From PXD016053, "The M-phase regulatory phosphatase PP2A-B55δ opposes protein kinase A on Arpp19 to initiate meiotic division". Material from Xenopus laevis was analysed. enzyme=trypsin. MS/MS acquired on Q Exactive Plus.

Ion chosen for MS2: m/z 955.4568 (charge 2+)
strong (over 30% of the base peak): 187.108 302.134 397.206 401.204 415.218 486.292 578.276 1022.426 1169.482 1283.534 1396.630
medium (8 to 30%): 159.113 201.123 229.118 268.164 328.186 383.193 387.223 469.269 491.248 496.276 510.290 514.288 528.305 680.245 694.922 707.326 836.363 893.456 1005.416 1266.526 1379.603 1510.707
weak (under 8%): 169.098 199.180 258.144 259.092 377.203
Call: VSVDIINFGEEESNTEK (high, 99%)
Elemental formula: C81H128N20O33; Precursor mass error: +2.0 ppm; Bond coverage: 11 of 16; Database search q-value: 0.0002; Observed mass: 1908.899 Da; Stretches of unproven order: V1-S2, V3-D4, G9-E10, T15-K17
Assignments: 159.113 [a2] | 169.098 [b2-H2O] | 187.108 [b2] | 201.123 [internal DI-CO] | 229.118 [internal DI] | 258.144 [y2-H2O] | 259.092 [internal EE] | 268.164 [b3-H2O] | 302.134 [internal SVD] | 328.186 [internal VDI] | 377.203 [y3] | 383.193 [b4-H2O] | 401.204 [b4] | 415.218 [internal SVDI] | 486.292 [a5] | 491.248 [y4] | 496.276 [b5-H2O] | 514.288 [b5] | 578.276 [y5] | 707.326 [y6] | 836.363 [y7] | 1005.416 [y9-NH3] | 1022.426 [y9] | 1169.482 [y10] | 1266.526 [y11-NH3] | 1283.534 [y11] | 1379.603 [y12-NH3] | 1396.630 [y12]